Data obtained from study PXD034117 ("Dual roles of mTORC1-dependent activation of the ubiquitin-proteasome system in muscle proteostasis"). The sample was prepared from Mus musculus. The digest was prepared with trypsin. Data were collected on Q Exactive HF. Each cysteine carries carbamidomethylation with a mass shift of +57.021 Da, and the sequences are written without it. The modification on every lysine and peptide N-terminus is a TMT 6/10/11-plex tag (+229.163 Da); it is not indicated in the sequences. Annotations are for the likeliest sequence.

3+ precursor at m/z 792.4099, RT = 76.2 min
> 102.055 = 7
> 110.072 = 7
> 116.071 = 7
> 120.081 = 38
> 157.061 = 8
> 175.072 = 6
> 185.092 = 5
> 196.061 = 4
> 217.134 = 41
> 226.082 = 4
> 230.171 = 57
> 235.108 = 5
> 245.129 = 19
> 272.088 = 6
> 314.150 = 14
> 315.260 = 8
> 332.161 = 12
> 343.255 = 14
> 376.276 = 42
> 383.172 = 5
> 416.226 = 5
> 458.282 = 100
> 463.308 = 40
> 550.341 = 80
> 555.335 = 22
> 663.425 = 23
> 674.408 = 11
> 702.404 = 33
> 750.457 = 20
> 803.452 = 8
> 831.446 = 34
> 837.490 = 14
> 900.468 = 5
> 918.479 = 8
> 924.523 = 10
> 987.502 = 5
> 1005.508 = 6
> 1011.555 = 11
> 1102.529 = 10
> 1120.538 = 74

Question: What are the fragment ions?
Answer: y1 376.276, y2 463.308, y3 550.341, y4 663.425, y5 750.457, y6 837.490, y7 924.523, y8 1011.555, b1 343.255, b2 458.282, b3 555.335, b4 702.404, b5 831.446, b6 918.479, b7 1005.508, b8 1120.538, b6-H2O 900.468, b7-H2O 987.502, b8-H2O 1102.529, a1 315.260, a4 674.408, a5 803.452, internal SS-H2O 157.061, internal SS 175.072, internal PF-CO 217.134, internal FS 235.108, internal PF 245.129, internal PFS-H2O 314.150, internal PFS 332.161, immonium E 102.055, immonium F 120.081, tag ion 230.171

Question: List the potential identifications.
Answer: LDPFESSDPFSSSSISSK
Certainty: firm, 99%